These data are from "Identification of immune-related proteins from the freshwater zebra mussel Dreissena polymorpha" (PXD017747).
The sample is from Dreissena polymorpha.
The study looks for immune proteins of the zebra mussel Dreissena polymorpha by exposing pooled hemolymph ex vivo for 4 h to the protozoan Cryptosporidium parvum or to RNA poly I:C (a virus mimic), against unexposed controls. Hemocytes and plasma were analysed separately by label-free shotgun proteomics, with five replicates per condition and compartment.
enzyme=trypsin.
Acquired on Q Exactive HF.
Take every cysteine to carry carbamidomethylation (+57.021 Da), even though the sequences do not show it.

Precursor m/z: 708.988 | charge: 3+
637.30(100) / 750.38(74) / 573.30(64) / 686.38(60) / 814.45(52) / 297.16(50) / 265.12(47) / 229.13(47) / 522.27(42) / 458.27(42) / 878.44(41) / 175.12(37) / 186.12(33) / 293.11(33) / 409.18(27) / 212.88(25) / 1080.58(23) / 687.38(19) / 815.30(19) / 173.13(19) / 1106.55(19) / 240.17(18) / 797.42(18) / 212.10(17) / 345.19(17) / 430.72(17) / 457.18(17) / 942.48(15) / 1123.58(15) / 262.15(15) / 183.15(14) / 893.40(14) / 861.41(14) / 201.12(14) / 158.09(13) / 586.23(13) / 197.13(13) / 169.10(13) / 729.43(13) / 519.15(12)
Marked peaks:
175.12	y1
262.15	y2
409.18	y3
522.27	y4
637.30	y5
750.38	y6
878.44	y7
229.13	b2
158.09	y1-NH3
345.19	y3-CH4SO
458.27	y4-CH4SO
573.30	y5-CH4SO
686.38	y6-CH4SO
861.41	y7-NH3
430.72	y7-H2O²⁺
212.10	b2-NH3
297.16	int(PAQ)
457.18	int(PAQC)
519.15	int(CEND)
586.23	int(PAQCE)
ID: GK(+43.01)PAQCENDGFQIDIM(+15.99)SR
ID confidence: doubtful, 35%